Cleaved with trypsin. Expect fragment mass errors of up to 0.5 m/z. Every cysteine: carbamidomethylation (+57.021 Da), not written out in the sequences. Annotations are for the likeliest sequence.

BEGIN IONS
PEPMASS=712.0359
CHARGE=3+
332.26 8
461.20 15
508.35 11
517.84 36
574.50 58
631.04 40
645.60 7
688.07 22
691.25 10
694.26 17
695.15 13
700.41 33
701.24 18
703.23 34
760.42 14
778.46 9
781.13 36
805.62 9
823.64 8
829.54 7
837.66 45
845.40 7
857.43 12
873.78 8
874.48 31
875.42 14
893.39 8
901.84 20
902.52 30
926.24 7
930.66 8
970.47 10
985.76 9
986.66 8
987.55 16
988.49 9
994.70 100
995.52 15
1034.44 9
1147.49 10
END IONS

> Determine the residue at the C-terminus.
Lysine, symbol K.

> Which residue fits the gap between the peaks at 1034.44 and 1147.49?
The distance between the peaks is 113.05, which fits the residue mass of leucine or isoleucine (L/I), 113.08.

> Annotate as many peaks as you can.
- b17(2+), 994.70
- b10(2+) or y5, 574.50
- b14(2+), 837.66
- b11(2+), 631.04
- b13(2+), 781.13
- b9(2+), 517.84
- y7, 874.48
- b12(2+), 688.07
- b15(2+), 901.84
- y8, 987.55
- y4, 461.20
- y6, 760.42
- y7 M+1, 875.42
- y7-NH3, 857.43
- b4, 508.35
- b10, 1147.49
- y8-NH3, 970.47
- y8 M+1, 988.49
- b17-H2O(2+), 985.76
- b9, 1034.44
- y3, 332.26
- b16(2+), 930.66

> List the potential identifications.
HEIQPETQAIINWIEGQK (0.99)

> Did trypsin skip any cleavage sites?
None.

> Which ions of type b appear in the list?
b4, b9, b10, b11, b12, b13, b14, b15, b16 and b17.